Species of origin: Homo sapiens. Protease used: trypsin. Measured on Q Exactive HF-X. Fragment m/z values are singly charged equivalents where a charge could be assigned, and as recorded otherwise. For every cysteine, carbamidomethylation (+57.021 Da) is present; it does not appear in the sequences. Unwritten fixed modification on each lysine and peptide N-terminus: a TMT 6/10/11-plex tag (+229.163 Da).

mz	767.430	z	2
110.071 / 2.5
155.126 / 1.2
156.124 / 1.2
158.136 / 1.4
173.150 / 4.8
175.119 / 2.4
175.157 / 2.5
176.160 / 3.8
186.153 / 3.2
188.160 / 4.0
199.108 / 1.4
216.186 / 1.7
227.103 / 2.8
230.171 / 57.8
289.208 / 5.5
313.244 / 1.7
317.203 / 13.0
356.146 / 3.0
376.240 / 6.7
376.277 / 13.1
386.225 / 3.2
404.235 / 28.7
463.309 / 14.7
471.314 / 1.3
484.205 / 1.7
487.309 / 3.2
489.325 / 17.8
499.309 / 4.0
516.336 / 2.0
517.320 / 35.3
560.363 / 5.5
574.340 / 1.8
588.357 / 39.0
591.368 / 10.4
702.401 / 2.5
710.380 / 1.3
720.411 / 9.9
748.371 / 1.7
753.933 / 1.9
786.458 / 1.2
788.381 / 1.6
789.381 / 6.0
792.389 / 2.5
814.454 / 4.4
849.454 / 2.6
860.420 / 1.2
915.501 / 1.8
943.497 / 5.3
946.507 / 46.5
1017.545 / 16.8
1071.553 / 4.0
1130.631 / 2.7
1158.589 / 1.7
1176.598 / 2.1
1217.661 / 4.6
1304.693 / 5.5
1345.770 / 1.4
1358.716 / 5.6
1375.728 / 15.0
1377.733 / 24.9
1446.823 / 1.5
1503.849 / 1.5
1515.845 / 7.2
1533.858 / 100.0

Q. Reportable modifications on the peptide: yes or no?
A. No, none to report.

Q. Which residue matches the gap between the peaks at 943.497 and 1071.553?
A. The step is 128.056; glutamine (Q) has residue mass 128.059 and matches it.

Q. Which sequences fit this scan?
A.
- SSIAPEEQSK, confident

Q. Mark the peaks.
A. 199.108 -> PE-28 internal | 227.103 -> PE internal | 230.171 -> intact tag | 289.208 -> a1 | 317.203 -> b1 | 356.146 -> PEE internal | 376.240 -> a2 | 376.277 -> y1 | 386.225 -> b2-18 | 404.235 -> b2 | 463.309 -> y2 | 484.205 -> PEEQ internal | 489.325 -> a3 | 499.309 -> b3-18 | 517.320 -> b3 | 560.363 -> a4 | 574.340 -> y3-17 | 588.357 -> b4 | 591.368 -> y3 | 702.401 -> y4-18 | 720.411 -> y4 | 786.458 -> a6 | 814.454 -> b6 | 849.454 -> y5 | 915.501 -> a7 | 943.497 -> b7 | 946.507 -> y6 | 1017.545 -> y7 | 1071.553 -> b8 | 1130.631 -> y8 | 1158.589 -> b9 | 1217.661 -> y9 | 1533.858 -> precursor

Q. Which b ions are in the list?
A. b1, b2, b3, b4, b6, b7, b8 and b9.

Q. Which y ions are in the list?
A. y1, y2, y3, y4, y5, y6, y7, y8 and y9.

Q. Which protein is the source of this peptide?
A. Protein lin-28 homolog B (LIN28B, Q6ZN17), residues 230 to 239.